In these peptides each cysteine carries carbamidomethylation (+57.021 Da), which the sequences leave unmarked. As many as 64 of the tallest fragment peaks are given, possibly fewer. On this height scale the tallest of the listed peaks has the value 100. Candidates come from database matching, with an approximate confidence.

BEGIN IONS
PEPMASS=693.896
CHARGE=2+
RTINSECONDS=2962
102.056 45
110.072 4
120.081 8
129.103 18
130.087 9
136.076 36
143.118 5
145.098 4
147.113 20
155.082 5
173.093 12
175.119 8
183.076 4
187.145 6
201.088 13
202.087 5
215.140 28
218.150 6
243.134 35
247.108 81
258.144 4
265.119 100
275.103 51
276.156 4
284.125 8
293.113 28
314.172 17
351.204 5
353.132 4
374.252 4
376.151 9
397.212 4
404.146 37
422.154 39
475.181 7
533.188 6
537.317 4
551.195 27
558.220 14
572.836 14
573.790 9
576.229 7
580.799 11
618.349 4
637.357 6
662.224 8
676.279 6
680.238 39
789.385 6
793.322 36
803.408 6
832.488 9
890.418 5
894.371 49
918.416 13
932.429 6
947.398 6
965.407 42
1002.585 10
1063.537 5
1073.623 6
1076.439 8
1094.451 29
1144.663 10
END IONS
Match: LEAAGLTLKDVEK 99%
Chemical formula: C61H107N15O21; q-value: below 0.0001; Protein match: Uncharacterized protein (Esi_0042_0127, D7G0T4); Protein's organism: Ectocarpus siliculosus
Annotation: immonium E at 102.056 | b_2 at 243.134 | a_2 at 215.140 | y_1 at 147.113 | y_1-H2O at 129.103 | b_3 at 314.172 | y_11²⁺ at 572.836 | y_9 at 1002.585 | y_11 at 1144.663 | y_1-NH3 at 130.087 | y_7 at 832.488 | y_10 at 1073.623 | y_12²⁺ at 637.357 | y_10²⁺ at 537.317 | y_5 at 618.349 | y_2 at 276.156 | y_2-H2O at 258.144

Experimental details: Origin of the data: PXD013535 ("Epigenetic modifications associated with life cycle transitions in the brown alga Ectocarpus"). Sample origin: Ectocarpus siliculosus. Sample details: strain: Ec32; material: histones from isolated nuclei; extract: acid-extracted histones, SDS-PAGE gel band, protease digest. Protease: trypsin. Which instrument and fragmentation? Q Exactive HF-X and HCD.